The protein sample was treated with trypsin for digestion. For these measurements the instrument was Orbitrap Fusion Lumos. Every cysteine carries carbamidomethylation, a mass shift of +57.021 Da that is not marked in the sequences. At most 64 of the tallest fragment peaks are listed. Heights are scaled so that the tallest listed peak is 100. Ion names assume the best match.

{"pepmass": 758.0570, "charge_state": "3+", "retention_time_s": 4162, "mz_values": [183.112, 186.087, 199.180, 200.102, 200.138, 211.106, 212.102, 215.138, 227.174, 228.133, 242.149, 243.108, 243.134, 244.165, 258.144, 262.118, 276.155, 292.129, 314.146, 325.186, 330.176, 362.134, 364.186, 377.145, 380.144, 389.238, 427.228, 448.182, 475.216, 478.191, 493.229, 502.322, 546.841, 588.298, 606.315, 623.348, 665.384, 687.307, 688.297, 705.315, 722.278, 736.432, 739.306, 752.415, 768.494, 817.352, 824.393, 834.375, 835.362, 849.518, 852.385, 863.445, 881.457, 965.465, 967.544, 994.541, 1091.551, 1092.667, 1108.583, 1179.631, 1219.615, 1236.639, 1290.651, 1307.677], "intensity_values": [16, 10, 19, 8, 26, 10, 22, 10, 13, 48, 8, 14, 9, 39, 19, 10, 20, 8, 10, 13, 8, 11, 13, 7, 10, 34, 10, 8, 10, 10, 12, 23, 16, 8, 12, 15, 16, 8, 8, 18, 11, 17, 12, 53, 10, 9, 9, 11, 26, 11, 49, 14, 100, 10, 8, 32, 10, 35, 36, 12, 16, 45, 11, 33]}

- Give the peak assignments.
  - y2+, 276.155
- y3+, 389.238
- y4+, 502.322
- y5+, 665.384
- y6+, 752.415
- y7+, 881.457
- y8+, 994.541
- y9+, 1108.583
- y11+, 1236.639
- y12+, 1307.677
- b2+, 228.133
- b7+, 705.315
- b8+, 852.385
- b9+, 965.465
- y2-H2O+, 258.144
- y7-H2O+, 863.445
- y9-NH3+, 1091.551
- y11-NH3+, 1219.615
- y12-NH3+, 1290.651
- b2-NH3+, 211.106
- b7-H2O+, 687.307
- b7-NH3+, 688.297
- b8-H2O+, 834.375
- b8-NH3+, 835.362
- a2+, 200.138
- a8+, 824.393
- AN internal, 186.087
- LL-CO internal, 199.180
- AGA internal, 200.102
- IE-CO internal, 215.138
- LL internal, 227.174
- IAG internal, 242.149
- GAN internal, 243.108
- IE internal, 243.134
- NF internal, 262.118
- SGF internal, 292.129
- AGAN internal, 314.146
- ESY-H2O internal, 362.134
- SYL internal, 364.186
- NFD internal, 377.145
- ESY internal, 380.144
- NFDA internal, 448.182
- IESY internal, 493.229

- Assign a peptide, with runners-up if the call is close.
  INFDASGFIAGANIESYLLEK [very strong]

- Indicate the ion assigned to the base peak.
  At m/z 881.457 the ion is y7+, which denotes the last 7 residues (ESYLLEK), charge 1+.